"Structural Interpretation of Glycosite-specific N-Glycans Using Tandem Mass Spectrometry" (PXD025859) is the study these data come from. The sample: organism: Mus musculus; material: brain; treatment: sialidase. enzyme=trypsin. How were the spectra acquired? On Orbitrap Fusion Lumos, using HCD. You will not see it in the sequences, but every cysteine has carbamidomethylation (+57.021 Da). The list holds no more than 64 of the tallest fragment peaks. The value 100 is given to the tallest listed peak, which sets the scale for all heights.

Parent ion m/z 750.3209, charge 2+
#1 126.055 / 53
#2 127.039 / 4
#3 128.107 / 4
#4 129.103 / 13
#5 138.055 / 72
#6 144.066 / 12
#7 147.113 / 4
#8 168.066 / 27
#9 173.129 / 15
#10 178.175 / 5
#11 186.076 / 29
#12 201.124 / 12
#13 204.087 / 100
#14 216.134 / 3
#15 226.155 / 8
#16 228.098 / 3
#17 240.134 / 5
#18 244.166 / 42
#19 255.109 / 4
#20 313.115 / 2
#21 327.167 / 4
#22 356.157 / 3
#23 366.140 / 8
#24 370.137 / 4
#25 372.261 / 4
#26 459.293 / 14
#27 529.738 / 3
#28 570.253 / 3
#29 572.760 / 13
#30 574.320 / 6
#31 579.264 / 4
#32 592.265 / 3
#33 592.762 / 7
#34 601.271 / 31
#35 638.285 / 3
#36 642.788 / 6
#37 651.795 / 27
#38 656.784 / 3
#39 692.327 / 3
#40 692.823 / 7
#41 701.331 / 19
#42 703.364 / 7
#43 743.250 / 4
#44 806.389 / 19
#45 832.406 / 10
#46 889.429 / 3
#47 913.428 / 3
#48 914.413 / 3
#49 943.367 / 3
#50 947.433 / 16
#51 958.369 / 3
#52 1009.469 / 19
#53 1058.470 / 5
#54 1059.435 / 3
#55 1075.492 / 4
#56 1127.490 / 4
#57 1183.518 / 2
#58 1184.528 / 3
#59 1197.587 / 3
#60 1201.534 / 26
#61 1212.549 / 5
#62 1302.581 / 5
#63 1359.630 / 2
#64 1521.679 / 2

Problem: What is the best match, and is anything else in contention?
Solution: VTGS(ph)QDEEDSKPK, firm, 99%

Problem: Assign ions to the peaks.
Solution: 244.166 [y2] | 601.271 [y11-H3PO4++] | 651.795 [y12-H3PO4++] | 1201.534 [y11-H3PO4] | 701.331 [parent-H3PO4++] | 947.433 [y8] | 173.129 [a2] | 459.293 [y4] | 572.760 [y10-H3PO4++] | 129.103 [y1-H2O] | 201.124 [b2] | 832.406 [y7] | 226.155 [y2-H2O] | 703.364 [y6] | 574.320 [y5] | 1058.470 [y9-NH3] | 240.134 [b3-H2O] | 1302.581 [y12-H3PO4] | 372.261 [y3] | 327.167 [b4-H3PO4] | 147.113 [y1] | 1075.492 [y9] | 943.367 [b9-H3PO4] | 529.738 [y9-NH3++] | 570.253 [b6-H3PO4]

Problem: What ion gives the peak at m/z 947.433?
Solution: The identity of the m/z 947.433 peak is y8: the last 8 residues (DEEDSKPK), charge 1+.

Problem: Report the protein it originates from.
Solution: Calnexin (Canx, P35564, Mus musculus), residues 560 to 572.

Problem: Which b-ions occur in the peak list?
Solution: b2.

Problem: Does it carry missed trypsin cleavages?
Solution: No, none.